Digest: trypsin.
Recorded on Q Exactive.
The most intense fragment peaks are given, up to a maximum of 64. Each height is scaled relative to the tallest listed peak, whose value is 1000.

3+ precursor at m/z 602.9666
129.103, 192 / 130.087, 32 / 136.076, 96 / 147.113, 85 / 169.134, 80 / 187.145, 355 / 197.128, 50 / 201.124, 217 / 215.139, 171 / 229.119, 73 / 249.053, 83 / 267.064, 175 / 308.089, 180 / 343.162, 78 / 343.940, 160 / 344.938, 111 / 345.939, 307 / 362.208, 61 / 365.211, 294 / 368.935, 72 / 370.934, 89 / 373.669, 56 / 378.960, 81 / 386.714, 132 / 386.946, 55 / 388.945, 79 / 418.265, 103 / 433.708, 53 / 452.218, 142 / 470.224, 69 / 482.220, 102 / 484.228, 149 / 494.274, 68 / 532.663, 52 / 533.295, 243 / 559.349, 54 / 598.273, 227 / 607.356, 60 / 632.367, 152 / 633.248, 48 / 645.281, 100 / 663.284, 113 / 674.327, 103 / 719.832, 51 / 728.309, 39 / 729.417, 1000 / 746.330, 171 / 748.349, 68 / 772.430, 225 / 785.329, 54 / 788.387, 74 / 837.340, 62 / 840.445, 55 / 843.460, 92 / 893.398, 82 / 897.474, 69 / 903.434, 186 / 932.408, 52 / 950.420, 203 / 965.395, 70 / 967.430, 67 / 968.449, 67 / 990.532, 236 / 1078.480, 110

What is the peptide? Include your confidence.
IC(+57.02)AHYTFGQPVDGTLK - 0.99

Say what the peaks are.
y7 = 729.417, y7^2+ = 365.211, y5 = 533.295, y4-NH3^2+ = 201.124, b8 = 950.420, y1-H2O = 129.103, b6 = 746.330, y6 = 632.367, b9 = 1078.480, y4 = 418.265, b4 = 482.220, b5 = 645.281, Imm-Y = 136.076, y1 = 147.113, b7 = 893.398, PVDGT internal = 470.224, y9-NH3 = 897.474, b6^2+ = 373.669, y8-NH3 = 840.445, b8-H2O = 932.408, b6-H2O = 728.309, y1-NH3 = 130.087

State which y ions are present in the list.
y1, y4, y5, y6 and y7.

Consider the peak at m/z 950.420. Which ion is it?
For m/z 950.420, the assignment is b8: the first 8 residues (ICAHYTFG), charge 1+.